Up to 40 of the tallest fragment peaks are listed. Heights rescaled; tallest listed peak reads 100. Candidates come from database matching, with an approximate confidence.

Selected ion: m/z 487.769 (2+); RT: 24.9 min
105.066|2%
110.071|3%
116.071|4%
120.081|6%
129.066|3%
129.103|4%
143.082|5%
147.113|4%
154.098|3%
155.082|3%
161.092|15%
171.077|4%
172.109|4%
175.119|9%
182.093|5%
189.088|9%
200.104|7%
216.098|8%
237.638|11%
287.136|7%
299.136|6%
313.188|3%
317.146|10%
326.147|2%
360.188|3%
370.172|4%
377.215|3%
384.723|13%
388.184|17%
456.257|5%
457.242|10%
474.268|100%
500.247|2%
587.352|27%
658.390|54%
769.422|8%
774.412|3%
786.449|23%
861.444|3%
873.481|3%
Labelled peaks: 175.119 [y1 +R], 377.215 [y3 +TT], 474.268 [y4 +P], 237.638 [y4++], 587.352 [y5 +I], 658.390 [y6 +A], 786.449 [y7 +Q], 873.481 [y8 +S], 189.088 [b2 +TS], 317.146 [b3 +Q], 388.184 [b4 +A], 360.188 [y3-NH3], 456.257 [y4-H2O], 457.242 [y4-NH3], 769.422 [y7-NH3], 384.723 [y7-H2O++], 171.077 [b2-H2O], 299.136 [b3-H2O], 370.172 [b4-H2O], 161.092 [a2], 172.109 [internal QA-CO], 200.104 [internal QA], 216.098 [internal SQ], 287.136 [internal SQA], 313.188 [internal QAI]
First choice: TSQAIPTTR
Estimated confidence: 99%
Mods: none
Calculated mass: 973.5193 Da
Intensity explained: 87%
Bonds covered: 7 of 8
Source protein: Eukaryotic translation initiation factor 4E-binding protein 1 (eif4ebp1, Q6PFS8)
Residues: 9-17

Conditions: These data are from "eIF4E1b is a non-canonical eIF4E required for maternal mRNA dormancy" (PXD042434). The biological material was derived from Danio rerio. The enzyme used for digestion was trypsin. Fragmentation was carried out by HCD.